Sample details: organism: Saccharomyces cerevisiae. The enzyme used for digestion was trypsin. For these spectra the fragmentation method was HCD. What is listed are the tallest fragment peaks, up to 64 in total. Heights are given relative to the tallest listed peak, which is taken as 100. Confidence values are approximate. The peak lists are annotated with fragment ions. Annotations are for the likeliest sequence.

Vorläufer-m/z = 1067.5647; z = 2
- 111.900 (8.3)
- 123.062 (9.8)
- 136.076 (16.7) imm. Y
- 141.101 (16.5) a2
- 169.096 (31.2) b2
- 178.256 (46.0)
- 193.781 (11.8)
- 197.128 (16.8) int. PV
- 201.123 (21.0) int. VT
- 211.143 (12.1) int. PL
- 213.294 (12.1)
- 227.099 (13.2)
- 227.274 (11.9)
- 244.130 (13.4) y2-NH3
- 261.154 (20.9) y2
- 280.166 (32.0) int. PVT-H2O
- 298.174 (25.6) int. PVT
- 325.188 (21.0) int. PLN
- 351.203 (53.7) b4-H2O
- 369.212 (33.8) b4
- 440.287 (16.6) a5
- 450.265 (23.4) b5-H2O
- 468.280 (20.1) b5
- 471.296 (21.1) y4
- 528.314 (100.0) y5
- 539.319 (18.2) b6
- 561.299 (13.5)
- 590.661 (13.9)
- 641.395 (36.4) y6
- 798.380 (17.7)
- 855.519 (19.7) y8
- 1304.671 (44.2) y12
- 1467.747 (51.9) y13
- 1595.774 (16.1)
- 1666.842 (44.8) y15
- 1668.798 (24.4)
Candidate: APVTVAQYGDNYTLLGPLNK, 99%
PTMs: none
Elemental formula: C97H152N24O30
Calculated monoisotopic mass: 2133.1106 Da
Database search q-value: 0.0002
Neutral mass: 2133.115 Da